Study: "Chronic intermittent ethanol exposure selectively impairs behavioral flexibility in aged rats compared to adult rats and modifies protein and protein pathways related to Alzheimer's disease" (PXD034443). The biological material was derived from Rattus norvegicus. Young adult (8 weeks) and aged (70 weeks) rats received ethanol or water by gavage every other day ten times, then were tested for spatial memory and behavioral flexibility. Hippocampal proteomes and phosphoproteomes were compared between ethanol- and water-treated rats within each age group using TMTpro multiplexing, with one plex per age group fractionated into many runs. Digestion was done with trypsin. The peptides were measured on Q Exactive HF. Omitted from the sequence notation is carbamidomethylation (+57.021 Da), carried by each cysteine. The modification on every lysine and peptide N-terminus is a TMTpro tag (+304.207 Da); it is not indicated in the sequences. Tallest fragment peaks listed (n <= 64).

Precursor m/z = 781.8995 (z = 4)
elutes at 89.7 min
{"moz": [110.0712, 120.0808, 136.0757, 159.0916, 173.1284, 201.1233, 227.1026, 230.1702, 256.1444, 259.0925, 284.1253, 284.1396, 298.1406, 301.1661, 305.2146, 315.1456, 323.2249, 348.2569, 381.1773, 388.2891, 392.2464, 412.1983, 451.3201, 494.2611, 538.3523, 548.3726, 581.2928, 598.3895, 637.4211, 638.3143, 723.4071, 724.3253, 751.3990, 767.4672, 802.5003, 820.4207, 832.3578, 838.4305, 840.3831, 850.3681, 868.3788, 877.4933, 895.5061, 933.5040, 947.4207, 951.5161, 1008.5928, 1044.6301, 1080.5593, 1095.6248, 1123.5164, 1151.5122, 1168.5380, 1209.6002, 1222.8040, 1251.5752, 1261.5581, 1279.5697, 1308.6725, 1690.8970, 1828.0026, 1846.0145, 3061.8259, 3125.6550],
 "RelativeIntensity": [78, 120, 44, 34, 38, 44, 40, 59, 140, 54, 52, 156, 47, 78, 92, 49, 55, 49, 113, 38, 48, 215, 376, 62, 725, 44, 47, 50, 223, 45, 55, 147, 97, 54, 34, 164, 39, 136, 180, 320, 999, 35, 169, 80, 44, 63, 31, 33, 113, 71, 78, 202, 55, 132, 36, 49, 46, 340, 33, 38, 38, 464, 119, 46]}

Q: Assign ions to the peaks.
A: y1+ +K = 451.32 | y2+ +S = 538.35 | y3+ +V = 637.42 | y5+ +EE = 895.51 | y6+ +I = 1008.59 | y7+ +S = 1095.62 | y15+ = 1846.01 | b1+ +S = 392.25 | b4+ +CGD = 724.33 | b6+ +GS = 868.38 | b8+ +PW = 1151.51 | b9+ +Q = 1279.57 | y5-H2O+ = 877.49 | y15-H2O+ = 1828.00 | b6-H2O+ = 850.37 | b7-H2O+ = 947.42 | b9-H2O+ = 1261.56 | a6+ = 840.38 | a8+ = 1123.52 | a9+ = 1251.58 | int. LS-CO = 173.13 | int. LS = 201.12 | int. PW-CO = 256.14 | int. EE = 259.09 | int. PAD = 284.13 | int. PW = 284.14 | int. WQ = 315.15 | int. PPAD = 381.18 | int. PWQ = 412.20 | int. PPADL = 494.26 | int. PPADLS = 581.29 | W immonium = 159.09 | intact tag = 305.21

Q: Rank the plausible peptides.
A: SCGDGSPWQPPADLSGLSIEEVSK (0.99)